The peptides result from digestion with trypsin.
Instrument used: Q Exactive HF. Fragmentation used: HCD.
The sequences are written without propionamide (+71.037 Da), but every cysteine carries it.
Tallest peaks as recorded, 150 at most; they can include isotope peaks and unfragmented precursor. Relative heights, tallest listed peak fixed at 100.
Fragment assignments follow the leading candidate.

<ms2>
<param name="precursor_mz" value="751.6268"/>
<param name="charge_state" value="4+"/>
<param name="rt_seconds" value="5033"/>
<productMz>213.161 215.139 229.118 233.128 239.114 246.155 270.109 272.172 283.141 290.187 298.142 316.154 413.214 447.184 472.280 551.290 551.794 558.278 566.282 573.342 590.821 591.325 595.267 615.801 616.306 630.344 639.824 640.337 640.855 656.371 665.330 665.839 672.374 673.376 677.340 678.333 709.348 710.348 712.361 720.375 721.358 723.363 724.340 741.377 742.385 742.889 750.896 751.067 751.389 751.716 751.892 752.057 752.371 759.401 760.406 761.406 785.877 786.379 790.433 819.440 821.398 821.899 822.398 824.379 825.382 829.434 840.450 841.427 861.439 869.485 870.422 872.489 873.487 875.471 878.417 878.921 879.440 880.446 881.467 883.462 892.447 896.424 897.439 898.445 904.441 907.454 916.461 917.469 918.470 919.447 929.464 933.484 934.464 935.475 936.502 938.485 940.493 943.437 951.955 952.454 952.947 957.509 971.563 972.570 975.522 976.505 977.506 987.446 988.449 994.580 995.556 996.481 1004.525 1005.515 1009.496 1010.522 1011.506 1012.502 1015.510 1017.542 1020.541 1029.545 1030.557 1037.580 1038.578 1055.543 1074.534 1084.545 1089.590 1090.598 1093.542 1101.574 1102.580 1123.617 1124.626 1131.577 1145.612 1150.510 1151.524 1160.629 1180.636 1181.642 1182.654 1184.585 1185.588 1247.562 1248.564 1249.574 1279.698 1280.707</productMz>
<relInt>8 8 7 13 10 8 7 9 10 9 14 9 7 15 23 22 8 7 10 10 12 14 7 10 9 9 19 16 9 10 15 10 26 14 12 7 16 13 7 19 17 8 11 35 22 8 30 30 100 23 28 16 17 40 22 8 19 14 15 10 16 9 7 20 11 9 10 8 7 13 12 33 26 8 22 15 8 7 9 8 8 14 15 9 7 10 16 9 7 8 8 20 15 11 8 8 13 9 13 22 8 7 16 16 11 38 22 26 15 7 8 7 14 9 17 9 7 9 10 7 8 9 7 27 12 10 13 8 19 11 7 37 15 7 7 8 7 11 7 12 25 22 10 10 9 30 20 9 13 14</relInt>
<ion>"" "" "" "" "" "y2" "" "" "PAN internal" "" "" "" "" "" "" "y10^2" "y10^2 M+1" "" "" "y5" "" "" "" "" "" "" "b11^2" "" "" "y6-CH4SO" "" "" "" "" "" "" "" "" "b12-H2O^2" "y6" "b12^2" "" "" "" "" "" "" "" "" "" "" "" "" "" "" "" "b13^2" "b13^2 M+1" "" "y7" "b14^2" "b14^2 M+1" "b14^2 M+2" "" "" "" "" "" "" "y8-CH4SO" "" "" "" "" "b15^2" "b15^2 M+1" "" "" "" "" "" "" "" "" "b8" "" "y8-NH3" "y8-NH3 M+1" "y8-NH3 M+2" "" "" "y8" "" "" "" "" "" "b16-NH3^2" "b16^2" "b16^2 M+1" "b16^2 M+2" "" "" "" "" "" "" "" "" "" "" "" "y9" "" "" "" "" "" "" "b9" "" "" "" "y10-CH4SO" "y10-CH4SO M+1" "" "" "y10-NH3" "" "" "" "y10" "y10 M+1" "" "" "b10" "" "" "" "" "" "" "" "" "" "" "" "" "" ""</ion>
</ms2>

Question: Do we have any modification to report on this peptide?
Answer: Yes. On the peptide: oxidation on M21.

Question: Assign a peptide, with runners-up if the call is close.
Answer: GHNCPKPVLNFYEANFPANVM[+15.9949]DVIAR (99%)

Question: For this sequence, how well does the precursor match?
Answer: Against the calculated m/z of 751.6206, the error is +8.3 ppm.

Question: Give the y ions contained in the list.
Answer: y2, y5, y6, y7, y8, y9 and y10.